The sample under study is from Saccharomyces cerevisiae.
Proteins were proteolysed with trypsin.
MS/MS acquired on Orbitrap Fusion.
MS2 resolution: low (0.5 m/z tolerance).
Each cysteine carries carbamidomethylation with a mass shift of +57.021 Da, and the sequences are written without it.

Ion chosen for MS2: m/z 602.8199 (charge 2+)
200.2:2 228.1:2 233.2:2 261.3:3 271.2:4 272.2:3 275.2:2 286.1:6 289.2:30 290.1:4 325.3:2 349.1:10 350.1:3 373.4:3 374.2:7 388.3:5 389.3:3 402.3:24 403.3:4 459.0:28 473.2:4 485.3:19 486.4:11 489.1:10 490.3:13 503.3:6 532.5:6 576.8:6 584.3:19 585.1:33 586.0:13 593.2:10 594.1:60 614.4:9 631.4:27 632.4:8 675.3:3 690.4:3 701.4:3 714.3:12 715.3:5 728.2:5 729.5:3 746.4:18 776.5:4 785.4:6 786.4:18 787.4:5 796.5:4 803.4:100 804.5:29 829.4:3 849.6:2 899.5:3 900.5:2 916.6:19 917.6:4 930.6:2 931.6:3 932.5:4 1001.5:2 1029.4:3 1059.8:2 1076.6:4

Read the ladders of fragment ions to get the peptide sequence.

The precursor at m/z 602.8199, charge 2+, has a neutral mass of 1203.625 Da.

y series, read from the C-terminus, beginning at water plus a proton (19.018):
y2 275.2: +256.2 = maybe K/Q + K/Q
y3 389.3: +114.1 = N
y4 503.3: +114.0 = N
y5 631.4: +128.1 = K/Q
y6 746.4: +115.0 = D
y7 803.4: +57.0 = G
y8 916.6: +113.2 = L/I
What is left from the last y ion to MH+: 288.0 = perhaps C(+57.02) + K/Q (order unknown)

b ladder, starting at 1.007 for a proton, read from the N-terminus:
b2 289.2: +288.2 = perhaps C(+57.02) + K/Q (order unknown)
b3 402.3: +113.1 = L/I

The steps fix [288.2]LGD(K/Q)NN[256.2], where a mass stands for residues that they leave open. I and L are not distinguished.

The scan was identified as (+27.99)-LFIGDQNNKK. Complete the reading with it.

288.2 = (+27.99)-LF (calculated 288.147)
256.2 = KK (calculated 256.190)
The whole peptide comes to 1203.625 Da, against 1203.625 measured.

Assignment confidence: 0.90
Ion assignments: 275.2 = y2 | 389.3 = y3 | 503.3 = y4 | 631.4 = y5 | 746.4 = y6 | 803.4 = y7 | 916.6 = y8 | 459.0 = y8^2 | 532.5 = y9^2 | 289.2 = b2 | 402.3 = b3 | 485.3 = y4-H2O | 614.4 = y5-NH3 | 785.4 = y7-H2O | 786.4 = y7-NH3 | 899.5 = y8-NH3 | 271.2 = b2-H2O | 261.3 = a2 | 374.2 = a3 | 594.1 = prec-H2O^2 | 403.3 = b3 M+1 | 632.4 = y5 M+1 | 787.4 = y7-NH3 M+1 | 804.5 = y7 M+1 | 917.6 = y8 M+1